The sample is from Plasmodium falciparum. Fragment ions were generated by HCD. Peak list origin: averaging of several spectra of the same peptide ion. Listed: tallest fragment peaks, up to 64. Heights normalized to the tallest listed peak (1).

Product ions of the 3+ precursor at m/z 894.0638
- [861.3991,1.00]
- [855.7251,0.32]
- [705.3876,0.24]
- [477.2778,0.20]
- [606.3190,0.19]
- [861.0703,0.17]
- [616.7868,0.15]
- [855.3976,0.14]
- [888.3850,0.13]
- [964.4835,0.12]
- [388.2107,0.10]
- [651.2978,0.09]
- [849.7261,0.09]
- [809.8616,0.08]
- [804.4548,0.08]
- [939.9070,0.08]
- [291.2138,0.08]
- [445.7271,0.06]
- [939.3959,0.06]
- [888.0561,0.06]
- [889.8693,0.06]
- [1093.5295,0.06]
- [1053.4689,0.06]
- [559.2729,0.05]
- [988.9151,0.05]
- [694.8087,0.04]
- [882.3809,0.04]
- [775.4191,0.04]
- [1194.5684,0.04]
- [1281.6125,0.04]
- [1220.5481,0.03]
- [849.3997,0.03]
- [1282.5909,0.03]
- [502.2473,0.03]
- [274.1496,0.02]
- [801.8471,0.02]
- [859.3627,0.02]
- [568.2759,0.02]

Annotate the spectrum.
861.3991 → prec-H3PO4(3+)
705.3876 → y5
477.2778 → y3
606.3190 → y4
616.7868 → b8(2+)
888.3850 → prec-NH3(3+)
964.4835 → y7
388.2107 → b4(2+)
651.2978 → b9-H3PO4(2+)
809.8616 → b12-H3PO4(2+)
804.4548 → y6
939.9070 → b14-H3PO4(2+) 13C
291.2138 → y1
939.3959 → b14-H3PO4(2+)
888.0561 → prec-H2O(3+)
889.8693 → b13-H3PO4(2+)
1093.5295 → y8
1053.4689 → b16-H3PO4(2+)
559.2729 → b7(2+)
694.8087 → b10-H3PO4(2+)
775.4191 → b4
1194.5684 → y9
1281.6125 → y10
502.2473 → b6(2+)
274.1496 → b1

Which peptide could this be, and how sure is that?
(+144.10)-ENK(+144.10)DNNNDS(+79.97)STEC(+57.02)VVEGEK(+144.10)
Confidence: 90%
Runners-up: (+144.10)-ENK(+144.10)DNNNDSS(+79.97)TEC(+57.02)VVEGEK(+144.10) (confidence 10%)
Same sequence; the site is what is uncertain.

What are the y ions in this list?
y1, y3, y4, y5, y6, y7, y8, y9 and y10.

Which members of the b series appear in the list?
b1, b4, b6, b7 and b8.

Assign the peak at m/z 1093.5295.
m/z 1093.5295: y8, the last 8 residues (ECVVEGEK), charge 1+.